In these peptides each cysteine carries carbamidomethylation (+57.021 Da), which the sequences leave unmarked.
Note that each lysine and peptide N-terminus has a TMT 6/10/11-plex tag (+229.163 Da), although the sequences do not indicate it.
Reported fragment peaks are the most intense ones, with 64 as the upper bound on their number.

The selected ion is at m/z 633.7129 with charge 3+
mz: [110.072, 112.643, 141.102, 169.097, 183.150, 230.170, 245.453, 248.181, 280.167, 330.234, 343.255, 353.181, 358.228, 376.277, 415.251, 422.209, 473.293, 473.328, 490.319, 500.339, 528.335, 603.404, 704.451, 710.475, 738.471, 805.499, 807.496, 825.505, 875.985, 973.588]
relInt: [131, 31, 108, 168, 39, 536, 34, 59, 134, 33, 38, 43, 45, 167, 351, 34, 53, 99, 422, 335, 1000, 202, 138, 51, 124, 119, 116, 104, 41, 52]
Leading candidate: GAGLPLSTPATTINK 0.99
Monoisotopic mass: 1898.1243 Da
Error: -3.9 ppm
Backbone bonds with an ion: 11 of 14
From protein: Acetyl-CoA acetyltransferase, mitochondrial (acat1, Q6AZA0)
Residues: 103-117
Measured neutral mass: 1898.117 Da
Peptide ends: one end was not made by the enzyme
Ion assignments: 141.102 [int. PA-CO]; 169.097 [int. PA]; 230.170 [intact tag]; 330.234 [a2]; 358.228 [b2]; 376.277 [y1]; 415.251 [b3]; 473.293 [y2-NH3]; 490.319 [y2]; 500.339 [a4]; 528.335 [b4]; 603.404 [y3]; 704.451 [y4]; 710.475 [a6]; 738.471 [b6]; 805.499 [y5]; 807.496 [b7-H2O]; 825.505 [b7]; 973.588 [y7]

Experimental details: Origin (species): Danio rerio. Recorded for this sample: material: liver; time: 21 days exposure. Protein digestion was performed with trypsin. The instrument used was Q Exactive.